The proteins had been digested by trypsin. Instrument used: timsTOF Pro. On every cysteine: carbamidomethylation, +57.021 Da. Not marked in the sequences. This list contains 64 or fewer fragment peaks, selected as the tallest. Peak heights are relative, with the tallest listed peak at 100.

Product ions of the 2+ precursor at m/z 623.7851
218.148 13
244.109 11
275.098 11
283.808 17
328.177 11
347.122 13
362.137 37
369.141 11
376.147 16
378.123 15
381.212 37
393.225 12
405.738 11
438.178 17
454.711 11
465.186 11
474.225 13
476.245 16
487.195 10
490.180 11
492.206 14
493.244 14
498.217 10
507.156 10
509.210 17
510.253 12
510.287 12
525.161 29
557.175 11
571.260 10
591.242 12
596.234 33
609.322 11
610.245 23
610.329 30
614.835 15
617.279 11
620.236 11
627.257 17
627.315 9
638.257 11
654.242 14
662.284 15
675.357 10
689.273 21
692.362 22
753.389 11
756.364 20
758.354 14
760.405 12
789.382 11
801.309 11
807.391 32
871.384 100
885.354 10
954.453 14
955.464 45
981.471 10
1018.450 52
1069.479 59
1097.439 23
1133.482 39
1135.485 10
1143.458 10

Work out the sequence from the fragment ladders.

Precursor m/z = 623.7851, charge = 2+, neutral mass = 1245.556 Da.

From the C-terminus, the y series, with water plus one proton (19.018) as its origin:
y2 218.148: +199.130 = a gap that may be A + K (this step gives no order)
y3 381.212: +163.064 = Y
y4 510.253: +129.041 = E
y5 609.322: +99.069 = V
y7 871.384: +262.062 = a gap that may be D + M(+15.99), or M + M (this step gives no order)
y8 1018.450: +147.066 = F
y9 1133.482: +115.032 = D
How far from the last y ion to MH+? 113.08 = L/I

Reading, N- to C-terminus: LDF[262.062 Da]VEY[199.130 Da] (unresolved stretches are given as masses). Any L could be I.

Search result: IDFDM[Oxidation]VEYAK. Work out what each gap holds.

Gap 262.062 -> DM[Oxidation] (262.062)
Gap 199.130 -> AK (199.132)
The whole peptide comes to 1245.559 Da, against 1245.556 measured.

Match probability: 99%
Peaks accounted for: 218.15 is y2, 362.14 is int. DM[Oxidation]V, 381.21 is y3, 510.25 is y4, 525.16 is int. DFDM[Oxidation], 609.32 is y5, 620.24 is b5-18, 692.36 is y6-64, 871.38 is y7, 954.45 is y8-64, 1018.45 is y8, 1069.48 is y9-64, 1133.48 is y9